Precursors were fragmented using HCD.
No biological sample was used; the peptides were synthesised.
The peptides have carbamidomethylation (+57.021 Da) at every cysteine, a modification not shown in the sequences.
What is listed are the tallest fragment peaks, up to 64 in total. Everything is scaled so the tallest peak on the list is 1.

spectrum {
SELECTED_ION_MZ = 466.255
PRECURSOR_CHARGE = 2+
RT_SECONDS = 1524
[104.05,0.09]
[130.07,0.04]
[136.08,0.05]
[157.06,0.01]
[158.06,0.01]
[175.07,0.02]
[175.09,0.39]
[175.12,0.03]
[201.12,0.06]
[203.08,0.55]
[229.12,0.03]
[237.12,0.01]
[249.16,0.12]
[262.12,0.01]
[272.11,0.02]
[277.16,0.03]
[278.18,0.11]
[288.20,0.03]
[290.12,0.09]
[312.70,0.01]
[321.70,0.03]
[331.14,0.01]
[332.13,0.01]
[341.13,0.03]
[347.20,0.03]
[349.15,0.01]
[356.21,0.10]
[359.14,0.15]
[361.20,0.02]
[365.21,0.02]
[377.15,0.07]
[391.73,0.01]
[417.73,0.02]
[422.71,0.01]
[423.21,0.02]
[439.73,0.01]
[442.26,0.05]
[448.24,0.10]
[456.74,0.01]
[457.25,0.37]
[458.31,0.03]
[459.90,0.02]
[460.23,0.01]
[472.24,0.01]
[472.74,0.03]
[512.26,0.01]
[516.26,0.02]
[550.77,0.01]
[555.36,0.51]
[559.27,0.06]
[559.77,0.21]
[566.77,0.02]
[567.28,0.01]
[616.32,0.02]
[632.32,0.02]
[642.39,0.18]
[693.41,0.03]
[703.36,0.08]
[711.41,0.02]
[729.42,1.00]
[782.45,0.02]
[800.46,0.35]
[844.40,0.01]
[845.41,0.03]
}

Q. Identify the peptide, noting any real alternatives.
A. MASSPAVLR
Chance of being right: 99%
Also possible: none in contention

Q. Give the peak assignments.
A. 729.42 y7; 203.08 b2; 555.36 y5; 175.09 a2; 457.25 precursor-18^2; 800.46 y8; 642.39 y6; 359.14 b4-18; 278.18 y5^2; 356.21 y7-18^2; 290.12 b3; 104.05 Imm-M; 377.15 b4; 288.20 y2; 458.31 y4; 175.12 y1; 321.70 y6^2; 272.11 b3-18; 782.45 y8-18; 175.07 int. SS; 365.21 y7^2; 711.41 y7-18; 391.73 y8-18^2; 312.70 y6-18^2; 349.15 a4; 157.06 int. SS-18; 262.12 a3